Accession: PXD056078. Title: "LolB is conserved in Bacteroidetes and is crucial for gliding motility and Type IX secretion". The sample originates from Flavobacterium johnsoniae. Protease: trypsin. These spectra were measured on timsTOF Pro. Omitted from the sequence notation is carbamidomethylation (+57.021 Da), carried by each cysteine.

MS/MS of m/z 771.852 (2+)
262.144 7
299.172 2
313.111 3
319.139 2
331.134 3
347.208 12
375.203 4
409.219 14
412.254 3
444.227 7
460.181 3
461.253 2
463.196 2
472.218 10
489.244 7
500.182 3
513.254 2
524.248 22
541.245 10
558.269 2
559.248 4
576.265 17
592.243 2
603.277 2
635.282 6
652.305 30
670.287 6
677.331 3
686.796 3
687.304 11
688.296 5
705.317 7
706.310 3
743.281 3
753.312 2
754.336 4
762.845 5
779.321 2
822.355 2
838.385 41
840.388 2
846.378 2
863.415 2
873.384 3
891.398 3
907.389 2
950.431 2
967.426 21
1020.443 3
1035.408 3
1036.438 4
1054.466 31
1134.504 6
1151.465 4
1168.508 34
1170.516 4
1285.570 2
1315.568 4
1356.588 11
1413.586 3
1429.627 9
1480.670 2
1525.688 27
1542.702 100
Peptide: LGGFNSEWQDFSR - almost certain, 99%
PTMs: none
Molecular formula: C69H95N19O22
Calculated monoisotopic mass: 1541.6899 Da
Intensity explained: 73%
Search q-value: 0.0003
Specificity: one end was not made by the enzyme
Ions assigned:
262.144 7 n/a
299.172 2 n/a
313.111 3 n/a
319.139 2 GFN internal
331.134 3 n/a
347.208 12 a4
375.203 4 b4
409.219 14 y3
412.254 3 n/a
444.227 7 n/a
460.181 3 n/a
461.253 2 a5
463.196 2 n/a
472.218 10 b5-NH3
489.244 7 b5
500.182 3 n/a
513.254 2 n/a
524.248 22 y4
541.245 10 n/a
558.269 2 b6-H2O
559.248 4 b6-NH3
576.265 17 n/a
592.243 2 n/a
603.277 2 n/a
635.282 6 y5-NH3
652.305 30 y5
670.287 6 n/a
677.331 3 n/a
686.796 3 y11 2+
687.304 11 b7-H2O
688.296 5 b7-NH3
705.317 7 b7
706.310 3 y12-H2O 2+
743.281 3 n/a
753.312 2 n/a
754.336 4 n/a
762.845 5 parent-H2O 2+
779.321 2 n/a
822.355 2 n/a
838.385 41 y6
840.388 2 n/a
846.378 2 n/a
863.415 2 n/a
873.384 3 b8-H2O
891.398 3 b8
907.389 2 n/a
950.431 2 n/a
967.426 21 y7
1020.443 3 n/a
1035.408 3 n/a
1036.438 4 y8-H2O
1054.466 31 y8
1134.504 6 b10
1151.465 4 y9-NH3
1168.508 34 y9
1170.516 4 n/a
1285.570 2 n/a
1315.568 4 y10
1356.588 11 n/a
1413.586 3 n/a
1429.627 9 y12
1480.670 2 n/a
1525.688 27 n/a
1542.702 100 parent